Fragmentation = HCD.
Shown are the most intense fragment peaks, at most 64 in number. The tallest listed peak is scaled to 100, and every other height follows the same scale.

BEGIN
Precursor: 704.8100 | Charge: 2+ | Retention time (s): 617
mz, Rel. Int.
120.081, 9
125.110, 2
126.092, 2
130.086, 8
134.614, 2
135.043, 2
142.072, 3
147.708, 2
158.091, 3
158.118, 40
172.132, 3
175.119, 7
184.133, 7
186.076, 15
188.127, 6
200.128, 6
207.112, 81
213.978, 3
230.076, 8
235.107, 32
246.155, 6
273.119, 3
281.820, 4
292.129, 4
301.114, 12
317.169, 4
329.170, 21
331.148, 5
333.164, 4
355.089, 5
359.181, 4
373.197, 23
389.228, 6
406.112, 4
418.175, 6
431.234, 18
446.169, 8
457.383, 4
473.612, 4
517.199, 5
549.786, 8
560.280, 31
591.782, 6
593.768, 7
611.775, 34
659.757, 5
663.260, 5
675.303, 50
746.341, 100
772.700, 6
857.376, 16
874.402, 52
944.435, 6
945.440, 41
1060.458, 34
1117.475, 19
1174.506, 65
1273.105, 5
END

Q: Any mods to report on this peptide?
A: Nope.

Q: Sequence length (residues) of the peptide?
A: 14 residues.

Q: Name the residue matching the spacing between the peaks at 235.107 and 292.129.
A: The observed gap, 57.022, agrees with the residue mass of glycine (G), 57.021.

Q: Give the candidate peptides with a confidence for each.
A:
  SFGGDAQADEGQAR, probability 99%

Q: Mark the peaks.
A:
mz,ion
120.081,immonium F
158.091,y1-NH3
175.119,y1
207.112,a2
230.076,GGD internal
235.107,b2
246.155,y2
292.129,b3
301.114,GGDA internal
431.234,y4
446.169,b5-H2O
517.199,b6-H2O
560.280,y5
675.303,y6
746.341,y7
857.376,y8-NH3
874.402,y8
945.440,y9
1060.458,y10
1117.475,y11
1174.506,y12

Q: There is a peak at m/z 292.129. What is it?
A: m/z 292.129 is identified as b3, representing the first 3 residues (SFG), charge 1+.

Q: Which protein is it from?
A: DNA replication licensing factor MCM5 (MCM5, P33992), residues 14 to 27.

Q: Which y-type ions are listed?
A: y1, y2, y4, y5, y6, y7, y8, y9, y10, y11 and y12.